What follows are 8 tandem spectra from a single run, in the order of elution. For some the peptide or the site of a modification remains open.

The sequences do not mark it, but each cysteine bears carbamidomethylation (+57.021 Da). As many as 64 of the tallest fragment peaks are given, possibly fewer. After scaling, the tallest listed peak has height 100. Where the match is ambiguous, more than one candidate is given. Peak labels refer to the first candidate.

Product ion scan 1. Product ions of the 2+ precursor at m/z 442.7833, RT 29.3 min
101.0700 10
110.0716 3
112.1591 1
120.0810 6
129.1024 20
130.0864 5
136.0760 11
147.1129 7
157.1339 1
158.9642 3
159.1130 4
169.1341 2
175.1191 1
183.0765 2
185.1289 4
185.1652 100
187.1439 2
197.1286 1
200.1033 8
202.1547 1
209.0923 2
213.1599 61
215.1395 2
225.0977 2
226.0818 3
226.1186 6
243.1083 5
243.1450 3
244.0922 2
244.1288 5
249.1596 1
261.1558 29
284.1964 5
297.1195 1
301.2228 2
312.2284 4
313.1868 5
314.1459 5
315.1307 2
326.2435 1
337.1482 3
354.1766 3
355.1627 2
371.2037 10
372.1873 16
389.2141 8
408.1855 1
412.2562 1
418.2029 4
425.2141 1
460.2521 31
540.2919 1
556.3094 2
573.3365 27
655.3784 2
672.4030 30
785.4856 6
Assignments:
147.1129,y1 +K
261.1558,y2 +N
389.2141,y3 +Q
460.2521,y4 +A
573.3365,y5 +L
672.4030,y6 +V
785.4856,y7 +L
213.1599,b2 +VL
312.2284,b3 +V
129.1024,y1-H2O
130.0864,y1-NH3
243.1450,y2-H2O
244.1288,y2-NH3
371.2037,y3-H2O
372.1873,y3-NH3
556.3094,y5-NH3
655.3784,y6-NH3
185.1652,a2
157.1339,int LA-CO
185.1289,int LA
200.1033,int AQ
243.1083,int QN
284.1964,int VLA
313.1868,int LAQ
314.1459,int AQN
326.2435,int LVL
412.2562,int VLAQ
101.0700,immonium Q
Suggested sequence: VLVLAQNK, probability 99%
Elemental formula: C40H73N11O11; Bonds covered: 7 of 7; Neutral mass: 883.552 Da

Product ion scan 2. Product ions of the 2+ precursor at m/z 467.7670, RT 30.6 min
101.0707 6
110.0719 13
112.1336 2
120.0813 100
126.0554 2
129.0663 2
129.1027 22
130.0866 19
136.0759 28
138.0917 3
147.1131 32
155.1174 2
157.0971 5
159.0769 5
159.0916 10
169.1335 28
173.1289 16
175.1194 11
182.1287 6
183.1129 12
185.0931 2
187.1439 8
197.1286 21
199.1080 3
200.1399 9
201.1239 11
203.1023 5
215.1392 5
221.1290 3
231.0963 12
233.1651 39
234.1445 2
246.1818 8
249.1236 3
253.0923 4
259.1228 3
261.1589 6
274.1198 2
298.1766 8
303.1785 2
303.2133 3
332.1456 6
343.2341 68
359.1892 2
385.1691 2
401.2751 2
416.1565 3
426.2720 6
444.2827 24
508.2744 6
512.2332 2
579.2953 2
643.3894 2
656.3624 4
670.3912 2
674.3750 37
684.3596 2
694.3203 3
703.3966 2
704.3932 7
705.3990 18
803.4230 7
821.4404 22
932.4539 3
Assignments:
147.1131,y1 +K
246.1818,y2 +V
343.2341,y3 +P
444.2827,y4 +T
674.3750,y6 +TE
821.4404,y7 +F
261.1589,b2 +IF
129.1027,y1-H2O
130.0866,y1-NH3
426.2720,y4-H2O
656.3624,y6-H2O
803.4230,y7-H2O
233.1651,a2
169.1335,int PV-CO
197.1286,int PV
199.1080,int TP
203.1023,int TE-CO
221.1290,int FT-CO
231.0963,int TE
249.1236,int FT
298.1766,int TPV
332.1456,int TET
120.0813,immonium F
Suggested sequence: IFTETPVK, probability 99%
Elemental formula: C44H71N9O13; Bonds covered: 6 of 7; Neutral mass: 933.519 Da

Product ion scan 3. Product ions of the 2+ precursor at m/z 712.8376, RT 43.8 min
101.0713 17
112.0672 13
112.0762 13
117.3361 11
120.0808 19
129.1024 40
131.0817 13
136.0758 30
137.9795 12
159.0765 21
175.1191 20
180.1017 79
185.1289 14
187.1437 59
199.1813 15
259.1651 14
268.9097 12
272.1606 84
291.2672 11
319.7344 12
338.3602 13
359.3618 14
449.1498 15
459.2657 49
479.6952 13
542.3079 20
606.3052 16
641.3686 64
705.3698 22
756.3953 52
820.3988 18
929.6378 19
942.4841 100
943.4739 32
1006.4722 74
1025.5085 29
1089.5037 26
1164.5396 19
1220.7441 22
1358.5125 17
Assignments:
175.1191,y1 +R
459.2657,y5
606.3052,y6 +M[Oxidation]
705.3698,y7 +V
820.3988,y8 +D
1006.4722,y9 +W
159.0765,b2 +SA
272.1606,b3 +I
542.3079,y6-CH4SO
641.3686,y7-CH4SO
756.3953,y8-CH4SO
942.4841,y9-CH4SO
131.0817,a2
449.1498,int M[Oxidation]WD
Suggested sequence: SAIM[Oxidation]WDVM[Oxidation]GGVAR, probability 99%
Elemental formula: C60H97N17O19S2; Bonds covered: 8 of 12; Neutral mass: 1423.661 Da

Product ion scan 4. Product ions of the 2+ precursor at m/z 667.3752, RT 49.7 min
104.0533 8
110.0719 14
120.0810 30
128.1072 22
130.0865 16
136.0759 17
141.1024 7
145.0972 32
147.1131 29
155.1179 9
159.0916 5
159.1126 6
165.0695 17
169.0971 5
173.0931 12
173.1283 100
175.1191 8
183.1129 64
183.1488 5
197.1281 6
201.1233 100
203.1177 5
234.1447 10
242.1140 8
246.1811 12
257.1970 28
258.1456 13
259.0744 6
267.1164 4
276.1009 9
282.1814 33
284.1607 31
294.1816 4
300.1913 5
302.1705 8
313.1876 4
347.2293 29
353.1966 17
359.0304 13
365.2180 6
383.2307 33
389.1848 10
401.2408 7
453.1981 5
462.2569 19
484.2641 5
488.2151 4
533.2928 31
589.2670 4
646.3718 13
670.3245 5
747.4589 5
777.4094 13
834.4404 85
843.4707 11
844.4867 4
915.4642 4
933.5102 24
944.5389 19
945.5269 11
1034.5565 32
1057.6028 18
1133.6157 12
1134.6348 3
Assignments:
147.1131,y1 +K
246.1811,y2 +V
347.2293,y3 +T
462.2569,y4 +D
533.2928,y5 +A
646.3718,y6 +I
777.4094,y7 +M
834.4404,y8 +G
933.5102,y9 +V
1034.5565,y10 +T
1133.6157,y11 +V
201.1233,b2 +VT
300.1913,b3 +V
401.2408,b4 +T
130.0865,y1-NH3
183.1129,b2-H2O
282.1814,b3-H2O
383.2307,b4-H2O
173.1283,a2
258.1456,int TVG
284.1607,int TVT-H2O
302.1705,int TVT
389.1848,int TVGM
104.0533,immonium M
Suggested sequence: VTVTVGMIADTVK, probability 99%
Elemental formula: C58H104N14O19S; Bonds covered: 11 of 12; Neutral mass: 1332.736 Da

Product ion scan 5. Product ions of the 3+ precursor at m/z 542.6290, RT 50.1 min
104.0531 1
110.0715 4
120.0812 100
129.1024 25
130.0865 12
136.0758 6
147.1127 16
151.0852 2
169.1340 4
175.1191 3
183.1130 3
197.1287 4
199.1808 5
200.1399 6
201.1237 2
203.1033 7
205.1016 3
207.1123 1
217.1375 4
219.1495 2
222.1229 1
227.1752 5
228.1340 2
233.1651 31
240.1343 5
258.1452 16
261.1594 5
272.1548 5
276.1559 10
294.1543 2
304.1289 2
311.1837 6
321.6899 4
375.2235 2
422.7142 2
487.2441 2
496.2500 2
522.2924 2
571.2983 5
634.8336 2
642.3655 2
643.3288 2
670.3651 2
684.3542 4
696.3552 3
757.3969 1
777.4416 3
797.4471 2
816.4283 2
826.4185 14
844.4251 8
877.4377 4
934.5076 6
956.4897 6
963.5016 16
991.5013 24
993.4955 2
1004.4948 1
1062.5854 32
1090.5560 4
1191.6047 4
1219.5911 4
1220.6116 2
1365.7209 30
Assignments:
147.1127,y1 +K
276.1559,y2 +E
375.2235,y3 +V
522.2924,y4 +F
696.3552,y6 +SS
634.8336,y11²⁺
1365.7209,y12 +P
261.1594,b2 +LF
129.1024,y1-H2O
130.0865,y1-NH3
258.1452,y2-H2O
233.1651,a2
311.1837,int PGR
571.2983,int PGRPY
670.3651,int PGRPYV
120.0812,immonium F
136.0758,immonium Y
Suggested sequence: LFPGRPYVSSFVEK, probability 99%
Elemental formula: C78H116N18O20; Bonds covered: 7 of 13; Neutral mass: 1624.865 Da

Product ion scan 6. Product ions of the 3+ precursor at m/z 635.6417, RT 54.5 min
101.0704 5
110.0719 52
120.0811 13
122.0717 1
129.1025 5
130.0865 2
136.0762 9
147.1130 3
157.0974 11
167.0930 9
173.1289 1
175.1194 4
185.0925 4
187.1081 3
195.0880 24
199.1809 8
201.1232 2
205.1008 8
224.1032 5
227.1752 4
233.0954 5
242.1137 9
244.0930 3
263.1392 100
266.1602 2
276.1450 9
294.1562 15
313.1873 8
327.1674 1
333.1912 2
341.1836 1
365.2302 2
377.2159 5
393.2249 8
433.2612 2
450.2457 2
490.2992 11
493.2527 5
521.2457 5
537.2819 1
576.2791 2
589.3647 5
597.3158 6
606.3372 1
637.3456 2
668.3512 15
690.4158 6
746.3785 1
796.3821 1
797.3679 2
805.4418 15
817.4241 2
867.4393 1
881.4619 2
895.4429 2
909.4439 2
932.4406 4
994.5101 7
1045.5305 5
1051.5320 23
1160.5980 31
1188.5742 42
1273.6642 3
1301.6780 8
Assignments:
175.1194,y1 +R
377.2159,y3 +TT
490.2992,y4 +I
589.3647,y5 +V
690.4158,y6 +T
805.4418,y7 +D
233.0954,b2 +TM
205.1008,a2
101.0704,immonium Q
120.0811,immonium F
136.0762,immonium Y
Suggested sequence: TMFASGYQDVDTVITTR, probability 90%
Elemental formula: C82H129N21O29S; Bonds covered: 7 of 16; Neutral mass: 1903.903 Da

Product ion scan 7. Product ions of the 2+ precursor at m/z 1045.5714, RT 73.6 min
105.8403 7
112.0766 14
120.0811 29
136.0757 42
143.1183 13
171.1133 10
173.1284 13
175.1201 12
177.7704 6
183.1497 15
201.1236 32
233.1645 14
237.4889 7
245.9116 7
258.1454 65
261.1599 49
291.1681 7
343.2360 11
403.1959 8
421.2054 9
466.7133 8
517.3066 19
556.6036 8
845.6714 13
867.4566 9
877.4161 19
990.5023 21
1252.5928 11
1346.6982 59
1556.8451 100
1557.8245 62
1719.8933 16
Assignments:
175.1201,y1 +R
517.3066,y5
877.4161,y8 +MND
990.5023,y9 +L
1346.6982,y13
1556.8451,y15 +PI
1719.8933,y16 +Y
201.1236,b2 +SI
258.1454,b3 +G
173.1284,a2
143.1183,int IG-CO
171.1133,int IG
136.0757,immonium Y
Suggested sequence: SIGIYPIGSLVLMNDASLAR, probability 90%
Elemental formula: C93H156N24O28S; Bonds covered: 9 of 19; Neutral mass: 2089.128 Da

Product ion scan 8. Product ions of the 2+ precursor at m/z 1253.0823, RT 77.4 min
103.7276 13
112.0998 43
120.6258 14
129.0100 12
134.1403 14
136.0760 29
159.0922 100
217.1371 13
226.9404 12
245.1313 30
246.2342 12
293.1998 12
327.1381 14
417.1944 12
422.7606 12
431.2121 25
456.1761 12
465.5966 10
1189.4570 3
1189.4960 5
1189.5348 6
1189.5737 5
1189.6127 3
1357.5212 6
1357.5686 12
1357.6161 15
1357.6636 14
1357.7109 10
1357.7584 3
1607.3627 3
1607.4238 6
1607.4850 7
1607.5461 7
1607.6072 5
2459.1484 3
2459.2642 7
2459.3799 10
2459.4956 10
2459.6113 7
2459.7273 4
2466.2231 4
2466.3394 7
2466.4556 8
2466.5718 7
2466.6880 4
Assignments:
1357.6636,y12
245.1313,b2 +IM
431.2121,b3 +W
217.1371,a2
417.1944,int MWV
456.1761,int YYE
136.0760,immonium Y
159.0922,immonium W
Suggested sequence: IMWVYYEYPGYNFDDLAAFK, probability 60% or none of these, probability 40%
Neutral mass: 2504.150 Da

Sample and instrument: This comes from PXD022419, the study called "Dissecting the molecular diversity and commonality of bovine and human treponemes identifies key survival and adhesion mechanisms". Sample details: organism: Treponema pedis; material: cell pellet. Peptides were generated by digestion with trypsin. Spectra from Q Exactive.